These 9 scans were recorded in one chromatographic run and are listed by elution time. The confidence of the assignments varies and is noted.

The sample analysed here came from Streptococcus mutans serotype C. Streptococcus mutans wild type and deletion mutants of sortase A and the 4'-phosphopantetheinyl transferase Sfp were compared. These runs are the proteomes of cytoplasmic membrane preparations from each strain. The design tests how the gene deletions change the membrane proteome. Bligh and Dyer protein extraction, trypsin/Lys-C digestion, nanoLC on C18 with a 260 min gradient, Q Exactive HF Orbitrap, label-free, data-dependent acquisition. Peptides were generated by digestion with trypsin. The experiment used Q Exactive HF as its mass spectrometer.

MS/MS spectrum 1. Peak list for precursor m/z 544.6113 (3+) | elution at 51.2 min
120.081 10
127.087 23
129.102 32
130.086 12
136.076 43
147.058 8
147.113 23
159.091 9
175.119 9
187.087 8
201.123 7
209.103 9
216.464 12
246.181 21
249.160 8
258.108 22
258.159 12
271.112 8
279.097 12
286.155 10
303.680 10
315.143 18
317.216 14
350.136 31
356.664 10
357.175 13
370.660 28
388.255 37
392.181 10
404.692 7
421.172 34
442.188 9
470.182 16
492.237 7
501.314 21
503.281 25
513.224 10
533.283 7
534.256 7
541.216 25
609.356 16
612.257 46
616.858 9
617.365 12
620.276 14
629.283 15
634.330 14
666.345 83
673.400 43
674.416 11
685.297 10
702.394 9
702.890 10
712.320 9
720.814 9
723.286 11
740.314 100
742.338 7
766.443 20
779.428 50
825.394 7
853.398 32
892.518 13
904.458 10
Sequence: C(pam)SAHAAQILYDAAVK
Estimated probability: 0.70
Next best: none of these, probability 0.30
Explained peaks:
740.314: b7
666.345: y6
779.428: y7
612.257: b6
136.076: immonium Y
388.255: y4
421.172: int(YDAA)
129.102: y1-H2O
853.398: b8
350.136: int(YDA)
370.660: b7²⁺
503.281: y5
541.216: b5
147.113: y1
258.108: int(DAA)
246.181: y2
470.182: b4
317.216: y3
892.518: y8
357.175: int(DAAV)
279.097: int(YD)
130.086: y1-NH3
723.286: b7-NH3
392.181: int(LYD)
513.224: a5
209.103: int(AH)
712.320: a7
442.188: a4
271.112: b5²⁺
147.058: a1

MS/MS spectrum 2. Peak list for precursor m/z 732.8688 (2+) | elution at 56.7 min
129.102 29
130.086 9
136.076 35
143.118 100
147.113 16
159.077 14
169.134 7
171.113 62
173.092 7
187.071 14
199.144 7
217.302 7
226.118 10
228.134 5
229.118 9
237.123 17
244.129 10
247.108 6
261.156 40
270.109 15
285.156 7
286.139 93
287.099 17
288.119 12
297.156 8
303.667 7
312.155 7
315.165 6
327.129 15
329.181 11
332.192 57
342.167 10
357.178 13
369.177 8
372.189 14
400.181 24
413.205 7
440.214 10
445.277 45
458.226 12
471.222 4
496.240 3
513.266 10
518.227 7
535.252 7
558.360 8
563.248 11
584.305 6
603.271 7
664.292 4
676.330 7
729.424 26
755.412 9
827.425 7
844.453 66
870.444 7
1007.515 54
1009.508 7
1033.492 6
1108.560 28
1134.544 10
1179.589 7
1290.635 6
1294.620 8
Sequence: GLDATYN(deam)GNIIANK
Estimated probability: 0.98
Explained peaks:
143.118: a2
286.139: b3
844.453: y8
171.113: b2
332.192: y3
1007.515: y9
445.277: y4
261.156: y2
136.076: immonium Y
129.102: y1-H2O
1108.560: y10
729.424: y7
400.181: int(N(deam)GNI)
287.099: int(N(deam)GN)
147.113: y1
270.109: int(DAT-H2O)
159.077: int(DA-CO)
187.071: int(DA)
357.178: b4
288.119: int(DAT)
458.226: b5
329.181: a4
244.129: y2-NH3
440.214: b5-H2O
229.118: int(LD)
130.086: y1-NH3
558.360: y5
1294.620: y12
827.425: y8-NH3
603.271: b6-H2O
173.092: int(AT)
285.156: int(GNI)
315.165: y3-NH3
228.134: int(NI)

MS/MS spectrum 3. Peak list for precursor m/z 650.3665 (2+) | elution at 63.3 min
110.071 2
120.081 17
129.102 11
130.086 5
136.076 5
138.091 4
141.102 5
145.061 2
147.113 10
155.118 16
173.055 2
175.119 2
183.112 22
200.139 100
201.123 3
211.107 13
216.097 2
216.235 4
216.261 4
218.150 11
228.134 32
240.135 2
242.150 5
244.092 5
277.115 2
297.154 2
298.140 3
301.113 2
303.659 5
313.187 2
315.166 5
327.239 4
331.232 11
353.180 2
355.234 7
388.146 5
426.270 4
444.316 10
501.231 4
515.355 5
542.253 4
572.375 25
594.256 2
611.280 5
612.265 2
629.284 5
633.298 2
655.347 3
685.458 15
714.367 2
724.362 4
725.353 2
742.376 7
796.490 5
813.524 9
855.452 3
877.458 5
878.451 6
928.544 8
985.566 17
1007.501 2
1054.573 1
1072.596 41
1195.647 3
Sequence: NLSGN(deam)QIGAIIAK
Estimated probability: 0.98
Explained peaks:
200.139: a2
1072.596: y11
228.134: b2
572.375: y6
985.566: y10
685.458: y7
211.107: b2-NH3
218.150: y2
129.102: y1-H2O
331.232: y3
147.113: y1
444.316: y4
813.524: y8
928.544: y9
355.234: int(IGAI)
242.150: int(QI)
515.355: y5
315.166: b3
796.490: y8-NH3
244.092: int(N(deam)Q)
130.086: y1-NH3
388.146: int(SGN(deam)Q)
298.140: b3-NH3
201.123: y2-NH3
216.097: int(N(deam)Q-CO)
145.061: int(SG)
297.154: b3-H2O
173.055: int(GN(deam))
301.113: int(GN(deam)Q)

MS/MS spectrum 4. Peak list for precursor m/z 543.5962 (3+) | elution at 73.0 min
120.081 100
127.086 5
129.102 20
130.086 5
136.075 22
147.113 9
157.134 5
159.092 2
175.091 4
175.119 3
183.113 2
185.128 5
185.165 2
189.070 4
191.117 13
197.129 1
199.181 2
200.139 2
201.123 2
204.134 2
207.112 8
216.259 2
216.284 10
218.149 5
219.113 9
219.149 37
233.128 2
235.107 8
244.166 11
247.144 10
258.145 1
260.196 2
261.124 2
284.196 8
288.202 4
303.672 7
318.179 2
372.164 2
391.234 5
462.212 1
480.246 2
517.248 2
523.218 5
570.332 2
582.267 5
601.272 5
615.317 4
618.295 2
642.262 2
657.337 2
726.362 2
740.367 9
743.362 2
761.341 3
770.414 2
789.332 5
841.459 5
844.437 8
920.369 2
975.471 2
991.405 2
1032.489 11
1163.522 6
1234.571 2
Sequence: FVFAMGMTQSHFPK at M+1
Estimated probability: 0.99
Explained peaks:
120.081: immonium F
219.149: a2
129.102: y1-H2O
191.117: int(FA-CO)
244.166: y2
1032.489: y9
247.144: b2
219.113: int(FA)
147.113: y1
844.437: y7
1163.522: y10
130.086: y1-NH3
391.234: y3
582.267: y10²⁺
615.317: y5
189.070: int(MG)
318.179: int(VFA)
975.471: y8
1234.571: y11
372.164: int(SHF)
726.362: y6-NH3

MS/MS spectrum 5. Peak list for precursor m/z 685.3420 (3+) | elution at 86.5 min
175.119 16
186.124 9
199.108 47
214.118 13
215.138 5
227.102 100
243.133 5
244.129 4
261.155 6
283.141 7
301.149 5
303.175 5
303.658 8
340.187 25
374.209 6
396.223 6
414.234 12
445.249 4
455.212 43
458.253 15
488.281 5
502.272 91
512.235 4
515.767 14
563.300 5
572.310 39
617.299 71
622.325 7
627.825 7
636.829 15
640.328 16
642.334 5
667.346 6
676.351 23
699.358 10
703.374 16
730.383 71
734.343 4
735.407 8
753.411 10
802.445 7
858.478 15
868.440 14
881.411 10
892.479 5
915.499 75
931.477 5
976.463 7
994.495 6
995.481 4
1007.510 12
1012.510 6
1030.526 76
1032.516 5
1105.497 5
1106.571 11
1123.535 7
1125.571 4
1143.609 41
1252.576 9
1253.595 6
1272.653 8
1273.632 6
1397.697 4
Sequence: FN(deam)GYRIELEEVSQNLNK
Estimated probability: 0.40
Next best: none of these, probability 0.60
Explained peaks:
703.374: y6
881.411: b7
699.358: y12-H2O²⁺
1252.576: b10
802.445: y7
1123.535: b9
261.155: y2
994.495: b8
931.477: y8
488.281: y4
244.129: y2-NH3

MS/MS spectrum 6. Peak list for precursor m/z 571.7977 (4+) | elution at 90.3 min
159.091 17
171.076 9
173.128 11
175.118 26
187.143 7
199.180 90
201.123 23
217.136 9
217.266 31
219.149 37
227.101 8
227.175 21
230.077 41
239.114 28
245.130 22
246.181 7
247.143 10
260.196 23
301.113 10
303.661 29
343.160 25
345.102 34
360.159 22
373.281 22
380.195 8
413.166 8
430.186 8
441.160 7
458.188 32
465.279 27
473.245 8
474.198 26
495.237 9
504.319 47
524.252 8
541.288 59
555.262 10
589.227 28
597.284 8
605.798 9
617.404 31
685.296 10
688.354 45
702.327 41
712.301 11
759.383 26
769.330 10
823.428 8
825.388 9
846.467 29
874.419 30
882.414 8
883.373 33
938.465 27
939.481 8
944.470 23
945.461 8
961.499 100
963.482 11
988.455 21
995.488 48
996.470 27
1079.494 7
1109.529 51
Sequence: IITHPNFN(deam)GNTLDNDIMLIK
Estimated probability: 0.95
Explained peaks:
961.499: y8
199.180: a2
1109.529: b10
995.488: b9
504.319: y4
345.102: int(DND)
458.188: int(LDND)
617.404: y5
846.467: y7
465.279: b4
938.465: b8
474.198: int(PNFN(deam))
343.160: int(LDN)
260.196: y2
944.470: y8-NH3
373.281: y3
360.159: int(DIM)
227.175: b2
555.262: b10²⁺
825.388: b15-H2O²⁺
605.798: b11²⁺
882.414: b16-NH3²⁺
597.284: b11-NH3²⁺
187.143: y3²⁺

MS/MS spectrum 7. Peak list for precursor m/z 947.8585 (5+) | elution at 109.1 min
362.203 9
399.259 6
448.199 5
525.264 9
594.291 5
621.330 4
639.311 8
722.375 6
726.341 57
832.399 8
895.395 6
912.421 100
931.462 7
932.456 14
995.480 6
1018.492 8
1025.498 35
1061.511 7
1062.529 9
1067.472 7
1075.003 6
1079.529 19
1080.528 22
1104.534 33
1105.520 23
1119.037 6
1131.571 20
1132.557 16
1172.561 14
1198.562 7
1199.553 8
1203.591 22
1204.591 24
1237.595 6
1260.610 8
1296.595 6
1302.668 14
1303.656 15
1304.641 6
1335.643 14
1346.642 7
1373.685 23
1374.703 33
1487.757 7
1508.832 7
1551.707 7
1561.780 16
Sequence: VTVVFYGDHLPGLYPESAFKKDPDSQYQTDYFIWSNYNTK at M+2
Estimated probability: 0.85
Next best: none of these, probability 0.15
Explained peaks:
912.421: y7
726.341: y6
1025.498: y8
1373.685: b25-NH3²⁺
1131.571: b10
1561.780: b14
1335.643: y10
1172.561: y9
362.203: y3
525.264: y4
639.311: y5
1018.492: b9
1061.511: b28³⁺
1551.707: y12
399.259: b4
895.395: y7-NH3
448.199: y7-NH3²⁺

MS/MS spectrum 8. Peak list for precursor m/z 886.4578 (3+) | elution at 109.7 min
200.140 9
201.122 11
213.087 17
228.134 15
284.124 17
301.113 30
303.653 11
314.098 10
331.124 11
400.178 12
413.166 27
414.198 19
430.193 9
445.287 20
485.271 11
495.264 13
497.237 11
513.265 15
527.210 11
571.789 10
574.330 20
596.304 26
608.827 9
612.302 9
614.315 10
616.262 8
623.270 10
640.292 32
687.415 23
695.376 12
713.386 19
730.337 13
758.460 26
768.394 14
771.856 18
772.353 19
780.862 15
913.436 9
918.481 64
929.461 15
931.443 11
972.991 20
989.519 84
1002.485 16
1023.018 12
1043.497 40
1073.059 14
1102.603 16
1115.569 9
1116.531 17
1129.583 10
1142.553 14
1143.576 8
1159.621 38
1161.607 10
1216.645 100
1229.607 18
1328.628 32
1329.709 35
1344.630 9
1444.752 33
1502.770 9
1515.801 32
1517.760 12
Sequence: VN(deam)GQLTVSENVADLGGLAC(cam)ALEAAKR
Estimated probability: 0.95
Explained peaks:
1216.645: y12
989.519: y9
918.481: y8
1043.497: b10
1159.621: y11
1444.752: y14
1328.628: b13
1515.801: y15
301.113: int(N(deam)GQ)
596.304: b6-H2O
758.460: y7
687.415: y6
445.287: y4
574.330: y5
972.991: y19²⁺
414.198: int(N(deam)GQL)
713.386: b7
1102.603: y10
929.461: b9
513.265: b5
228.134: int(LGG)
1073.059: y21²⁺
1142.553: b11
495.264: y9²⁺
695.376: b7-H2O
400.178: b4
201.122: int(TV)
331.124: int(SEN)
485.271: a5
1129.583: y22²⁺
614.315: b6
430.193: int(VSEN)
200.140: int(AK)
608.827: y12²⁺

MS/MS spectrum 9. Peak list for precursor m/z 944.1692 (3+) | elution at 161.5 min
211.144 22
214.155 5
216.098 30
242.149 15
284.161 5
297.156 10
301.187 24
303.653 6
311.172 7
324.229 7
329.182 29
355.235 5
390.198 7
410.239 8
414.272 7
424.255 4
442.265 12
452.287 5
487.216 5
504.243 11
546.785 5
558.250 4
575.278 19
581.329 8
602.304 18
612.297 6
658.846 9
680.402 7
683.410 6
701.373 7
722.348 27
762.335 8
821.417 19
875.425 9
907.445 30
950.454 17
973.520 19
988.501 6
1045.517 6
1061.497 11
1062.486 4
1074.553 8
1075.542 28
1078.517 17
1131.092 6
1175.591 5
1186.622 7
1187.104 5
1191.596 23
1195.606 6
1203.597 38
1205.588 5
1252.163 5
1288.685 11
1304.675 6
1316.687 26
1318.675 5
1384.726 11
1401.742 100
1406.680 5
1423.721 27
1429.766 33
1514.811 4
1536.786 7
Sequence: SAGLIQISDPAQLLPIIQEVFANNEK with a sodium ion in place of a proton (+21.982 Da); the site is not settled
Estimated probability: 0.90
Explained peaks:
1401.742: y12
1203.597: b12
1429.766: b14
216.098: b3
907.445: b9
329.182: b4
1075.542: b11
722.348: y6
1316.687: b13
301.187: a4
1191.596: y10
211.144: int(LP)
575.278: y5
821.417: y7
950.454: y8
1078.517: y9
242.149: int(IQ)
442.265: b5
1288.685: a13
1061.497: y9-NH3
504.243: y4
1384.726: y12-NH3
297.156: int(PAQ)
410.239: int(PAQL)
1074.553: y19²⁺
581.329: int(PIIQE)
1186.622: y21-NH3²⁺
680.402: int(PIIQEV)
390.198: y3
311.172: b4-H2O
324.229: int(LLP)
701.373: y12²⁺
414.272: a5
1131.092: y20²⁺
683.410: b7
1304.675: y11
487.216: y4-NH3
355.235: int(LIQ)
214.155: int(IQ-CO)
452.287: int(QLLP)
558.250: y5-NH3
1514.811: y13
424.255: b5-H2O